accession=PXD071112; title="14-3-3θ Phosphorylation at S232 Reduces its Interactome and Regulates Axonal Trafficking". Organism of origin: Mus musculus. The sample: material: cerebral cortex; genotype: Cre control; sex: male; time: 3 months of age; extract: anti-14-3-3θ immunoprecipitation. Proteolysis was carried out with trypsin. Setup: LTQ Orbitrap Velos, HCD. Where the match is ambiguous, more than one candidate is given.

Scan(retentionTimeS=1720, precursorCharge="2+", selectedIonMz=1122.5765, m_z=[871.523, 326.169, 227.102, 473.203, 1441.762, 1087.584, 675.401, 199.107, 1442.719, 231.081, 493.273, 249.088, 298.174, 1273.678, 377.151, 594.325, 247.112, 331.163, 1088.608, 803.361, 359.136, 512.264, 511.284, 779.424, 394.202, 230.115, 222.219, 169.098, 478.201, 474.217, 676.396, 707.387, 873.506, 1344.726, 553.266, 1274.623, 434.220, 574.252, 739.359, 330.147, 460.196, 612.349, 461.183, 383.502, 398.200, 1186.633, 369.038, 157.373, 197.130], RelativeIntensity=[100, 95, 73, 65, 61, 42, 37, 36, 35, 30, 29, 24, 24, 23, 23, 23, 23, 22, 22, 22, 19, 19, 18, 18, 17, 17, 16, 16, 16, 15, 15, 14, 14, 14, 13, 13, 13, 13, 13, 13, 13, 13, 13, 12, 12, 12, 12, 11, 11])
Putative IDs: {"(+27.99)-DVVMTQTPASVSEPVGGTVTIK": "35%"}
Neutral mass: 2243.138 Da
Peak labels:
326.169  internal EPV
398.200  internal QTPA
473.203  b4
511.284  internal PVGGTV
574.252  b5
675.401  y7
803.361  b7
871.523  y9
1087.584  y11
1273.678  y13
1344.726  y14
1441.762  y15